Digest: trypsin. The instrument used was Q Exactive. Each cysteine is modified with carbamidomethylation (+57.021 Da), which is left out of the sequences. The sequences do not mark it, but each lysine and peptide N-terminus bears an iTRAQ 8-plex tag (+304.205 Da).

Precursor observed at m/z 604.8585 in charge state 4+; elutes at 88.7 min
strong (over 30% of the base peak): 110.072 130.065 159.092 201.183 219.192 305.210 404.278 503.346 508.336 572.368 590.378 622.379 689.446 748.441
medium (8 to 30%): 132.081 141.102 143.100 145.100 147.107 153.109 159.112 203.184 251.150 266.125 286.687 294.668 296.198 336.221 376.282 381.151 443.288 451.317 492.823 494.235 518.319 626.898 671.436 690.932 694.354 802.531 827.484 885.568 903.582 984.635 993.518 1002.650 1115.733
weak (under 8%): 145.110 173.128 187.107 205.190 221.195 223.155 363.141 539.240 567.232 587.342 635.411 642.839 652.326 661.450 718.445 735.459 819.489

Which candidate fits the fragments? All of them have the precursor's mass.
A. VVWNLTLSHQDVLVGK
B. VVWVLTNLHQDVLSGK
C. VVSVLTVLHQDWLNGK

VVSVLTVLHQDWLNGK, listed as C.

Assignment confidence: confident
Identified fragments:
m/z 110.072: immonium H
m/z 159.092: immonium W
m/z 159.112: int VS-CO
m/z 187.107: int VS
m/z 223.155: int LH-CO
m/z 251.150: int LH
m/z 266.125: int HQ
m/z 305.210: tag ion
m/z 376.282: a1+
m/z 381.151: int HQD
m/z 404.278: b1+
m/z 451.317: y1+
m/z 494.235: int LHQD
m/z 503.346: b2+
m/z 508.336: y2+
m/z 567.232: int HQDW
m/z 572.368: b3-H2O+
m/z 590.378: b3+
m/z 622.379: y3+
m/z 626.898: b9++
m/z 642.839: y8-NH3++
m/z 661.450: a4+
m/z 671.436: b4-H2O+
m/z 689.446: b4+
m/z 690.932: b10++
m/z 718.445: y4-NH3+
m/z 735.459: y4+
m/z 748.441: b11++
m/z 802.531: b5+
m/z 885.568: b6-H2O+
m/z 903.582: b6+
m/z 984.635: b7-H2O+
m/z 1002.650: b7+
m/z 1115.733: b8+